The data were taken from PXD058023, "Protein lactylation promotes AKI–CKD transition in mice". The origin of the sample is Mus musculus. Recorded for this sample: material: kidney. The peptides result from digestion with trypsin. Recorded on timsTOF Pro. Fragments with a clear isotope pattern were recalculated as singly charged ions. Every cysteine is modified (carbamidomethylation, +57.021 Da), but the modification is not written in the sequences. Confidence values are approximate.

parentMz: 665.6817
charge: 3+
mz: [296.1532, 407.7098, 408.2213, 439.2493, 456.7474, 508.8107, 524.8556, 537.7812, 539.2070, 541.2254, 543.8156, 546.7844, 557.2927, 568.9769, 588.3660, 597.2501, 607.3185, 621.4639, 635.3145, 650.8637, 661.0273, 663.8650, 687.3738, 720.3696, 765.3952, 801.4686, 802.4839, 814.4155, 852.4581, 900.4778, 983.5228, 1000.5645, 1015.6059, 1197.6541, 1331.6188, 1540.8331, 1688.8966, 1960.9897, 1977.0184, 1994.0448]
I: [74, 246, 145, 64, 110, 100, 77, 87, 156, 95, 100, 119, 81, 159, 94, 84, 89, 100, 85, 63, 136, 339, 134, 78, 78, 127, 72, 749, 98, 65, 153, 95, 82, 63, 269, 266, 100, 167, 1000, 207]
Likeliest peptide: QYYTLLNK[+86.0368]APEYLHR
Confidence: weak, 40%
Other possibilities: something unlisted [weak, 60%]
What each peak is: 814.4155 y6; 407.7098 y6++; 607.3185 y9++; 663.8650 y10++; 1540.8331 y12; 852.4581 y13++; 539.2070 b4-NH3; 765.3952 b6-NH3; 546.7844 b8-H2O++